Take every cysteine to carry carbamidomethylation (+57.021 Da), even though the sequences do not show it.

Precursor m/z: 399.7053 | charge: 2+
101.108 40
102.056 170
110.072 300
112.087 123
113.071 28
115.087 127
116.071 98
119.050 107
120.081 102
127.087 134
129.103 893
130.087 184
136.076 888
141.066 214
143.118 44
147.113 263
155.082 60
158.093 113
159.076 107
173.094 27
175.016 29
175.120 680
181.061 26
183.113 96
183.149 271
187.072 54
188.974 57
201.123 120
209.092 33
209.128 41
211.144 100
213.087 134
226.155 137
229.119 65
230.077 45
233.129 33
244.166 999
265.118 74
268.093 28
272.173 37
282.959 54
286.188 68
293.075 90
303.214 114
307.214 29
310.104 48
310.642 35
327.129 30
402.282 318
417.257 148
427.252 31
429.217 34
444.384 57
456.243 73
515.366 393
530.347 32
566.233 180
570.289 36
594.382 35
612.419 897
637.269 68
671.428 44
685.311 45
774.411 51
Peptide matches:
1) IDNPDPK - 0.98
Mods: none; Elemental formula: C34H55N9O13; Monoisotopic mass: 797.3919 Da; Precursor error: +5.1 ppm; Bonds covered: 5 of 6; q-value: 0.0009; From protein: AMP-dependent synthetase/ligase domain-containing protein (HMPREF9195_00215, A0AA87TH25)
Peak annotations: 244.166: y2; 129.103: y1-H2O; 147.113: y1; 130.087: y1-NH3; 226.155: y2-H2O; 201.123: a2; 456.243: y4; 229.119: b2; 685.311: y6; 101.108: imm K; 570.289: y5

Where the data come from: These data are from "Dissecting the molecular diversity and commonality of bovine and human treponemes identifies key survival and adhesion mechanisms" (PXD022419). Digested with trypsin. Acquired on Q Exactive.